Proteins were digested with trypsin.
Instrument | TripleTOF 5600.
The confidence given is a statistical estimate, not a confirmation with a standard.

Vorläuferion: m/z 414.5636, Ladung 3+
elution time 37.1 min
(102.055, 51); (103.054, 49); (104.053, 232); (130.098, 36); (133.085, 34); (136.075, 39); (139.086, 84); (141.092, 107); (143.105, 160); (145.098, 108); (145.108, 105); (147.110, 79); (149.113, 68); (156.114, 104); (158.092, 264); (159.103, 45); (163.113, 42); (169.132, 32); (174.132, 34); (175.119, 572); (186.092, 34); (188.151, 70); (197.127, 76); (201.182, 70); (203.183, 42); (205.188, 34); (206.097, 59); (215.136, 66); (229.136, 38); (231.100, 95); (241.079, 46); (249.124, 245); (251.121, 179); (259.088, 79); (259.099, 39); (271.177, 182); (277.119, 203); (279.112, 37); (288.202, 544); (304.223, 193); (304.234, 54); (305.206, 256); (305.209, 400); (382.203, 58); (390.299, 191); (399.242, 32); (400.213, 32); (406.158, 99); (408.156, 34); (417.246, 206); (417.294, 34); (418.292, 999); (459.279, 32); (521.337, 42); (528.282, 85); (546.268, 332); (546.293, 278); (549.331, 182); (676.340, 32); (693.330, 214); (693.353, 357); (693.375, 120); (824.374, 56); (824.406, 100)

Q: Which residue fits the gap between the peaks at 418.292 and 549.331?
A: Measured gap 131.039 versus residue mass 131.040: a match to methionine (M).

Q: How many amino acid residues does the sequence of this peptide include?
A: Residues: 7.

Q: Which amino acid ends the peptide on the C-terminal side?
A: R = arginine.

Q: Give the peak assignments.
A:
y1 +R: 175.119
y2 +L: 288.202
y3 +E: 417.246
y4 +E: 546.293
y5 +F: 693.353
y6 +M: 824.406
b1 +[iTRAQ8plex]-L: 418.292
b2 +M: 549.331
y1-NH3: 158.092
y2-NH3: 271.177
y3-H2O: 399.242
y3-NH3: 400.213
y4-H2O: 528.282
y5-NH3: 676.340
a1: 390.299
a2: 521.337
internal FE-CO: 249.124
internal FE: 277.119
internal FEE: 406.158
internal MFE: 408.156
imm E: 102.055
imm M: 104.053
intact tag: 305.209

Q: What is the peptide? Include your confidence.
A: [iTRAQ8plex]-LMFEELR
Confidence: very high

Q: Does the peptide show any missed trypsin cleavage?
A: No, none.

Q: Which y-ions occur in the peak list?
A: y1, y2, y3, y4, y5 and y6.